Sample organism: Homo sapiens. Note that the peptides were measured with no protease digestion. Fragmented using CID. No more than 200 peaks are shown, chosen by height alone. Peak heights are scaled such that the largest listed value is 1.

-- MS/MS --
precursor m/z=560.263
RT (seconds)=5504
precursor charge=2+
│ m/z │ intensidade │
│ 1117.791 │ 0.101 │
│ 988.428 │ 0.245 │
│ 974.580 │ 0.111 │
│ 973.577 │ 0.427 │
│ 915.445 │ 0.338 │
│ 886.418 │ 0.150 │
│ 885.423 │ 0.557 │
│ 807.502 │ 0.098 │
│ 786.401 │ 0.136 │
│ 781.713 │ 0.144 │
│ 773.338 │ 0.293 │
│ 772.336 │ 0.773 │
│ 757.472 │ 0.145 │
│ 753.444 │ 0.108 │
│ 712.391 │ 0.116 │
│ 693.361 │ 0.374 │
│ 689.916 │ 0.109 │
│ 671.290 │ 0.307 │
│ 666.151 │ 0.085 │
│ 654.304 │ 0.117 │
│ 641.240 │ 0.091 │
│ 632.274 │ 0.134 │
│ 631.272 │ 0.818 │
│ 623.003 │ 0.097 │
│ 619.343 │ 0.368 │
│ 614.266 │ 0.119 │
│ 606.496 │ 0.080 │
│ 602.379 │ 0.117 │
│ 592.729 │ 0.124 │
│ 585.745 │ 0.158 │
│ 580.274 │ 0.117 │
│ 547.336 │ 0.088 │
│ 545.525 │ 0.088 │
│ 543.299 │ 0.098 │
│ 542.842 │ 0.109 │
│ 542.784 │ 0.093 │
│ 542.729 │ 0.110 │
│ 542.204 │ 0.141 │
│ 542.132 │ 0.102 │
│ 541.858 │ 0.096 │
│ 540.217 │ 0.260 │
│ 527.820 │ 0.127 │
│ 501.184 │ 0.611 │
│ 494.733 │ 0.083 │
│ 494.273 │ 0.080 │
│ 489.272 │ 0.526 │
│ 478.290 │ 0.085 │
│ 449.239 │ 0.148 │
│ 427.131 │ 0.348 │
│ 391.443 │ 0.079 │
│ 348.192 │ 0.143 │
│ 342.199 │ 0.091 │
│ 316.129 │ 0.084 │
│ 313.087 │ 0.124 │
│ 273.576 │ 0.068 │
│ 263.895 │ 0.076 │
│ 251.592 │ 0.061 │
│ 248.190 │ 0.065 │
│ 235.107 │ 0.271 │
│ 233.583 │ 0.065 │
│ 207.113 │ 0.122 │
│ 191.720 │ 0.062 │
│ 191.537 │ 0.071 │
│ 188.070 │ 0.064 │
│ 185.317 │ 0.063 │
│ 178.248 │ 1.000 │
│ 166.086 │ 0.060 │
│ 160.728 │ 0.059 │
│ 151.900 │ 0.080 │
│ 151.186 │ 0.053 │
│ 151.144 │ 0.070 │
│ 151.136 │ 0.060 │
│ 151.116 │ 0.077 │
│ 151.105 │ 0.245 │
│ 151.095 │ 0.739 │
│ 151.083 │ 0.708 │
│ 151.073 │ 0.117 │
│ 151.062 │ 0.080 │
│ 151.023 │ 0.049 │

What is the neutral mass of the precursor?
Mass (neutral) 1118.511 Da, computed as (m/z − 1.00728) × 2.

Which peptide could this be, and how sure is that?
1. SFLTM(+15.99)GYVW (confidence 95%)

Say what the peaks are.
207.113  a2
235.107  b2
348.192  b3
449.239  b4
671.290  y5
772.336  y6
773.338  y6 13C
885.423  y7
915.445  b8